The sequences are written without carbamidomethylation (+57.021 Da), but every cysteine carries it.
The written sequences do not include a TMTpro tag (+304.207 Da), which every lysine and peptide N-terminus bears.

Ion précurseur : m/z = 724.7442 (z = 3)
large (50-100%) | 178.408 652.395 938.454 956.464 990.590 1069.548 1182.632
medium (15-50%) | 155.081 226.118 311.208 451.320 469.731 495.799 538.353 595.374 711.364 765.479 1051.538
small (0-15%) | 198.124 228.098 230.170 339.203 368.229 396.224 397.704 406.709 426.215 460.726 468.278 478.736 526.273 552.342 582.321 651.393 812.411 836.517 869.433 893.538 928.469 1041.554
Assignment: YNETGSILPGAIGGSK
Estimated confidence: confident
Mods: only the fixed ones | Monoisotopic mass: 2171.2083 Da | Intensity explained: 80% | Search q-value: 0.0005
Ion assignments:
155.081 int. PG
226.118 int. PGA
339.203 int. LPGA
396.224 int. PGAIG
451.320 y1
468.278 b1
495.799 y8²⁺
538.353 y2
552.342 y9²⁺
582.321 b2
595.374 y3
652.395 y4
711.364 b3
765.479 y5
812.411 b4
836.517 y6
869.433 b5
893.538 y7
928.469 a6
938.454 b6-H2O
956.464 b6
990.590 y8
1041.554 a7
1051.538 b7-H2O
1069.548 b7
1182.632 b8

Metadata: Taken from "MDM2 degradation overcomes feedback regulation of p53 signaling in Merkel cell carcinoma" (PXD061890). Sample source (organism): Homo sapiens. For digestion, trypsin was used. Recorded with HCD fragmentation (instrument: Orbitrap Fusion Lumos).